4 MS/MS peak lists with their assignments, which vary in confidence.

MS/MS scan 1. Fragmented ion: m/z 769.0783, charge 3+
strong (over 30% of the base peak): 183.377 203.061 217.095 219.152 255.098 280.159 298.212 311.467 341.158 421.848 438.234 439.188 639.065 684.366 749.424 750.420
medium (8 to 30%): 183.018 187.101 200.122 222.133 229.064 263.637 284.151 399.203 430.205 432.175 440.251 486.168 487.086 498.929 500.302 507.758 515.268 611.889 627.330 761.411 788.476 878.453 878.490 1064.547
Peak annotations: 438.234 -> y4, 749.424 -> y7 +PTL, 878.453 -> y8 +E, 1064.547 -> y10 +SV, 684.366 -> b7
Interpretation: LQGGLSQLSFPLSVEPTLGAYK
Posterior probability: 60%
Measured neutral mass: 2304.213 Da

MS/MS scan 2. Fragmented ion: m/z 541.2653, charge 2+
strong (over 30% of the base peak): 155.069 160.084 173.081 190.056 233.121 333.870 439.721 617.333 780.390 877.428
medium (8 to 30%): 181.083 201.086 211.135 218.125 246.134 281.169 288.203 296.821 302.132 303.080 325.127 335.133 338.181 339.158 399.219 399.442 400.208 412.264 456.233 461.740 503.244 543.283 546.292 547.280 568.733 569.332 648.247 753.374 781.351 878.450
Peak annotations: 288.203 -> y2 +LR, 546.292 -> y4 +EE, 617.333 -> y5 +A, 780.390 -> y6 +Y, 877.428 -> y7 +P
Interpretation: FGPYAEELR
Posterior probability: 99%
Elemental formula: C50H72N12O15
Mass error: -7.4 ppm
Intensity explained: 22%
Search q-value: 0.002
Measured neutral mass: 1080.516 Da

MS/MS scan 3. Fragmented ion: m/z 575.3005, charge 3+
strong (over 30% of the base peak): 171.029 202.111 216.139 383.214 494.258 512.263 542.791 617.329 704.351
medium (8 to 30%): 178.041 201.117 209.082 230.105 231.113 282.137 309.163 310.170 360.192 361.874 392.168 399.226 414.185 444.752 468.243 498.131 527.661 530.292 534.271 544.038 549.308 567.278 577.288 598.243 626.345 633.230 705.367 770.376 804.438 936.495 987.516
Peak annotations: 360.192 -> y3 +GQR, 617.329 -> y6 +GSL, 309.163 -> y6²⁺, 704.351 -> y7 +S, 987.516 -> y10 +PSV, 494.258 -> y10²⁺, 542.791 -> y11²⁺ +P, 512.263 -> b5, 534.271 -> y11-NH3²⁺, 705.367 -> y14-NH3²⁺, 468.243 -> int. PPSVS
Interpretation: [-17.0265]-QSVLTQPPSVSGSLGQR
Posterior probability: 90%
Elemental formula: C73H122N22O26
Mass error: -6.0 ppm
Intensity explained: 40%
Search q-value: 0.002
Measured neutral mass: 1722.880 Da

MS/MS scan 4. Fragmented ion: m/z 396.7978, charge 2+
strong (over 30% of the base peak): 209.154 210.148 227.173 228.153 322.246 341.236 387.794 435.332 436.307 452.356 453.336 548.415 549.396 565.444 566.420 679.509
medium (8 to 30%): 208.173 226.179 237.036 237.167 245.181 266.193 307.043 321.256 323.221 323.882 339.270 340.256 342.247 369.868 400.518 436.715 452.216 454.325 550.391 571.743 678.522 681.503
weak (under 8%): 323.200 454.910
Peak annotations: no ion series assigned
Interpretation: unassigned
Measured neutral mass: 791.581 Da

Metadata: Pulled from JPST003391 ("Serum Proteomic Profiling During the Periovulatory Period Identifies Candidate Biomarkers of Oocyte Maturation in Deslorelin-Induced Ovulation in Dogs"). Proteolysis was carried out with trypsin.